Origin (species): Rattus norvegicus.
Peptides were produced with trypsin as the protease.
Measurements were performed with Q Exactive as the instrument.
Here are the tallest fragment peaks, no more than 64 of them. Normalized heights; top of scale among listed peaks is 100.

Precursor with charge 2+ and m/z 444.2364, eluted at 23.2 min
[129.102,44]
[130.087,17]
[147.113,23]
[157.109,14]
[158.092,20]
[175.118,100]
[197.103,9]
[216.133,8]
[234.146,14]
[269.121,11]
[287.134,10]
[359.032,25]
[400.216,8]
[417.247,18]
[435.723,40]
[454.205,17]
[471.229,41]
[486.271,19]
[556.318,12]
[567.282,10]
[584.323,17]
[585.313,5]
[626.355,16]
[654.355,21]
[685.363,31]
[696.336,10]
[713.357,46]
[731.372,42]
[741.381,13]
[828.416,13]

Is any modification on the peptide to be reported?
No, nothing to report.

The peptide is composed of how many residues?
A total of 7 residues.

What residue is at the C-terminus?
Arginine, written R.

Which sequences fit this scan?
{"RGQELER": "fairly confident"}

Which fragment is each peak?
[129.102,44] [unassigned]
[130.087,17] [unassigned]
[147.113,23] [unassigned]
[157.109,14] [y1-H2O]
[158.092,20] [y1-NH3]
[175.118,100] [y1]
[197.103,9] [b2-NH3]
[216.133,8] [unassigned]
[234.146,14] [unassigned]
[269.121,11] [unassigned]
[287.134,10] [y2-NH3]
[359.032,25] [unassigned]
[400.216,8] [y3-NH3]
[417.247,18] [y3]
[435.723,40] [p-NH3 2+]
[454.205,17] [b4-NH3]
[471.229,41] [b4]
[486.271,19] [unassigned]
[556.318,12] [a5]
[567.282,10] [b5-NH3]
[584.323,17] [b5]
[585.313,5] [unassigned]
[626.355,16] [unassigned]
[654.355,21] [unassigned]
[685.363,31] [a6]
[696.336,10] [b6-NH3]
[713.357,46] [b6]
[731.372,42] [y6]
[741.381,13] [unassigned]
[828.416,13] [unassigned]

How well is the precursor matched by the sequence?
The m/z should be 444.2383 in theory, so the error is -4.3 ppm.

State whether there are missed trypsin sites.
Missed cleavage count: 1; located after R1.

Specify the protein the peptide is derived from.
Polycystin-1-like protein 2 (Pkd1l2, M0R5G5), residues 640 to 646 (shared; other genes: 3).

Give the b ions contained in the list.
b4, b5 and b6.